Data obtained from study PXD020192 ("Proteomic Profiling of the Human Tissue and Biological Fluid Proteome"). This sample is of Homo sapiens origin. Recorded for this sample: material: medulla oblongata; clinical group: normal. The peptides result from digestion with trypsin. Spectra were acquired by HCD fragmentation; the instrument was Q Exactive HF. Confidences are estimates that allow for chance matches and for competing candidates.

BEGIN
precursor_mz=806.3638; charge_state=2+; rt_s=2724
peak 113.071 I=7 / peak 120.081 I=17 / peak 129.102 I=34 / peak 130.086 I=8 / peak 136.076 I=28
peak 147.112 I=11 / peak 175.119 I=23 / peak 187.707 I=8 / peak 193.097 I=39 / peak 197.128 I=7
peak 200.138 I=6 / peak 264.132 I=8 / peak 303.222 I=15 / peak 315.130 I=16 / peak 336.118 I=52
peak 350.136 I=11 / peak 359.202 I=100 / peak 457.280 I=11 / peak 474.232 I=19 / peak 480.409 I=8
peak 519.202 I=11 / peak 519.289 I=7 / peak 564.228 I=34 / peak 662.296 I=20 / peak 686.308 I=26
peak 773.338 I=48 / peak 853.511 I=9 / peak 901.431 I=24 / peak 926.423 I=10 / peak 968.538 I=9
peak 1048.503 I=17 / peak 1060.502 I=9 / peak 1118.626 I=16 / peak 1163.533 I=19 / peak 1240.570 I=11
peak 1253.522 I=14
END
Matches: {"[Carbamidomethyl]-YDLDFKSPDDPSR": "70%"}
Fragment matches: 120.08 [imm F]; 136.08 [imm Y]; 175.12 [y1]; 193.10 [a1]; 336.12 [b2]; 359.20 [y3]; 474.23 [y4]; 564.23 [b4]; 686.31 [y6]; 773.34 [y7]; 901.43 [y8]; 926.42 [b7]; 1048.50 [y9]; 1163.53 [y10]; 1253.52 [b10]